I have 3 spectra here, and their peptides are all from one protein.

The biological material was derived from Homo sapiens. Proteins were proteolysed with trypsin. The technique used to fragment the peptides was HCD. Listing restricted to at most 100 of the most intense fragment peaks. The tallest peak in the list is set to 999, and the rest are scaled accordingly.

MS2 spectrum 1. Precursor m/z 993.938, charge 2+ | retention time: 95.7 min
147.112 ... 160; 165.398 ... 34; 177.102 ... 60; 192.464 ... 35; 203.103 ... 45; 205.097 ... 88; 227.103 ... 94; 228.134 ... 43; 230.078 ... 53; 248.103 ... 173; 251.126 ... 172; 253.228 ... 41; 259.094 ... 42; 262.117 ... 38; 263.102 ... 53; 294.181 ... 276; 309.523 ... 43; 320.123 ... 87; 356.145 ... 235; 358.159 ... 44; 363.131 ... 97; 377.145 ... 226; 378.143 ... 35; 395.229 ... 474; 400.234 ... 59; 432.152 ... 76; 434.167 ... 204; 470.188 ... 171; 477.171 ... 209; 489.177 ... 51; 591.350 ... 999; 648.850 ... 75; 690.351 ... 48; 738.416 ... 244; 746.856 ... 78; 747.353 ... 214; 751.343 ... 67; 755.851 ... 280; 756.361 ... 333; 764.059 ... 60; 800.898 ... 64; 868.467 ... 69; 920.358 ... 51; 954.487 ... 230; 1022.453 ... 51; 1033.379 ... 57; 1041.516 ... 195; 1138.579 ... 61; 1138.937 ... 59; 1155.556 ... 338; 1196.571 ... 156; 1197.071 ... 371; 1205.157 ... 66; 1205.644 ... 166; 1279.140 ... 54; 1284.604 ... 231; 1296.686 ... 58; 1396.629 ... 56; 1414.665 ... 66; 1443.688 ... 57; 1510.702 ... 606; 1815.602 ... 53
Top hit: (carb)-GFDNPEENSSEFPVTFK (99%)
Peak assignments: 591.350 is y5 | 1510.702 is y13 | 395.229 is y3 | 1155.556 is y10 | 755.851 is y13 2+ | 294.181 is y2 | 738.416 is y6 | 356.145 is PEE internal | 1284.604 is y11 | 954.487 is y8 | 377.145 is FDN internal | 747.353 is y13-NH3 2+ | 477.171 is b4 | 1041.516 is y9 | 248.103 is b2 | 470.188 is NPEE internal | 147.112 is y1 | 363.131 is b3 | 227.103 is PE internal | 746.856 is y13-H2O 2+ | 1033.379 is b9 | 1396.629 is y12-NH3 | 230.078 is DN internal | 263.102 is FD internal | 259.094 is EE internal

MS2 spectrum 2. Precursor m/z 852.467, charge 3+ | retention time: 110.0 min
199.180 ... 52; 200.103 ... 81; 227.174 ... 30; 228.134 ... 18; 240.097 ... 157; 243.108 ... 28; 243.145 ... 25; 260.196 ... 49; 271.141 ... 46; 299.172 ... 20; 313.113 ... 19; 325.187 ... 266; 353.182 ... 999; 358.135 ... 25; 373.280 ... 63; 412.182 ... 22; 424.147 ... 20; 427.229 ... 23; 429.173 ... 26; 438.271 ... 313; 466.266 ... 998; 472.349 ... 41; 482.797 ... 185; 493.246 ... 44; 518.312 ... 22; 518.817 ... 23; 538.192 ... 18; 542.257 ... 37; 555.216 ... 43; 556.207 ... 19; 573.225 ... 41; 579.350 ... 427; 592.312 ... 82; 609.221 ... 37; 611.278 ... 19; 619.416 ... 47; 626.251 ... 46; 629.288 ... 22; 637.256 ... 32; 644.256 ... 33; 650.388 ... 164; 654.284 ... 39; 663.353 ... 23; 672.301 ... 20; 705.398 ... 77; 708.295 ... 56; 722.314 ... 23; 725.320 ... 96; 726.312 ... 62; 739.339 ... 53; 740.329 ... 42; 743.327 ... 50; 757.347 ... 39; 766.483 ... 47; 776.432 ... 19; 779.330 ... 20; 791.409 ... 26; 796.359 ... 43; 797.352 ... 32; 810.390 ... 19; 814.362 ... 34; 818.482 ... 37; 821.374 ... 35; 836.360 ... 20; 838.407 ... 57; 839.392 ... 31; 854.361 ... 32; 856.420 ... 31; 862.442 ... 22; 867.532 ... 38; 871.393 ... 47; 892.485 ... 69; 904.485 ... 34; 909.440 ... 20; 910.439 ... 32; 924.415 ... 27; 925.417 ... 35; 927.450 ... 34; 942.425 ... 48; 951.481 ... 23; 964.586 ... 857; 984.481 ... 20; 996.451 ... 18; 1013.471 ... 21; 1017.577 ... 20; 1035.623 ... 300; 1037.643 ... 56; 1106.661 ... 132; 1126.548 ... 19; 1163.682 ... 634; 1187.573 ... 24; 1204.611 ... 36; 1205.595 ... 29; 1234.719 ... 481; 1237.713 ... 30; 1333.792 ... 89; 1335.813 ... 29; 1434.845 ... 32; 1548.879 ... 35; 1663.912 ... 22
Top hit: (pyro)-QQIILANQDGGTVAGAAPTFFVILK (99%)
Peak assignments: 353.182 is b3 | 466.266 is b4 | 964.586 is y8 | 1163.682 is y11 | 1234.719 is y12 | 579.350 is b5 | 438.271 is a4 | 1035.623 is y9 | 325.187 is a3 | 482.797 is y8 2+ | 650.388 is b6 | 240.097 is b2 | 1106.661 is y10 | 1333.792 is y13 | 592.312 is PTFFV internal | 200.103 is AGA internal | 705.398 is PTFFVI internal | 892.485 is b8 | 373.280 is y3 | 199.180 is II-CO internal | 260.196 is y2 | 766.483 is y6 | 619.416 is y5 | 271.141 is AGAA internal | 493.246 is PTFF internal | 472.349 is y4 | 867.532 is y7 | 1548.879 is y16 | 1434.845 is y14 | 227.174 is II internal | 243.108 is NQ internal | 429.173 is ANQD internal | 358.135 is NQD internal | 427.229 is LANQ internal | 518.817 is y9 2+ iso1 | 518.312 is y9 2+ | 1663.912 is y17 | 299.172 is LAN internal | 228.134 is VAG internal

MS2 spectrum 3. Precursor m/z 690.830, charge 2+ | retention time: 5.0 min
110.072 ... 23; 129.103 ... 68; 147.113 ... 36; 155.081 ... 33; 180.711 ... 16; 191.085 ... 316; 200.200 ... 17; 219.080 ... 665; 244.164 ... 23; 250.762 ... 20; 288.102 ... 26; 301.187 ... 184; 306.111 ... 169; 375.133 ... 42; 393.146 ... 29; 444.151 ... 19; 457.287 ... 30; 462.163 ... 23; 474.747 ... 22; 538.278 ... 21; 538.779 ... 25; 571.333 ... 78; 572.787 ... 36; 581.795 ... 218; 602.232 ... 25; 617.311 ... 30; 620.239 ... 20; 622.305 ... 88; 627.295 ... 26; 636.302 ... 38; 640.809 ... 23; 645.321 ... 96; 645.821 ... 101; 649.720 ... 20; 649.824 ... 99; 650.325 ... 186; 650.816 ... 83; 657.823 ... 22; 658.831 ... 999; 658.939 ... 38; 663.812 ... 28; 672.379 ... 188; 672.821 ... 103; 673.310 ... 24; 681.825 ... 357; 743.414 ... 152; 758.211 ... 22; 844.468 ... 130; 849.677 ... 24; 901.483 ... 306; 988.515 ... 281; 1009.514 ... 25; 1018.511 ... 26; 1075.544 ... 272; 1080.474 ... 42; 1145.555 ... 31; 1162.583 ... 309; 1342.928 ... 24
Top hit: M(ox)ASSSGTATNRPGK (99%)
Peak assignments: 658.831 is precursor-CH4SO 2+ | 219.080 is b2 | 681.825 is precursor-H2O 2+ | 191.085 is a2 | 1162.583 is y12 | 901.483 is y9 | 988.515 is y10 | 1075.544 is y11 | 581.795 is y12 2+ | 672.379 is y6 | 301.187 is y3 | 306.111 is b3 | 743.414 is y7 | 844.468 is y8 | 571.333 is y5 | 129.103 is y1-H2O | 1080.474 is b11 | 375.133 is b4-H2O | 572.787 is y12-H2O 2+ | 147.113 is y1 | 155.081 is b2-CH4SO | 1145.555 is y12-NH3 | 617.311 is y13 2+ | 457.287 is y4 | 393.146 is b4 | 288.102 is b3-H2O | 538.779 is y11 2+ iso1 | 462.163 is b5-H2O | 538.278 is y11 2+ | 620.239 is b7-H2O

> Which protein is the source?
MAX gene-associated protein (MGA, Q8IWI9).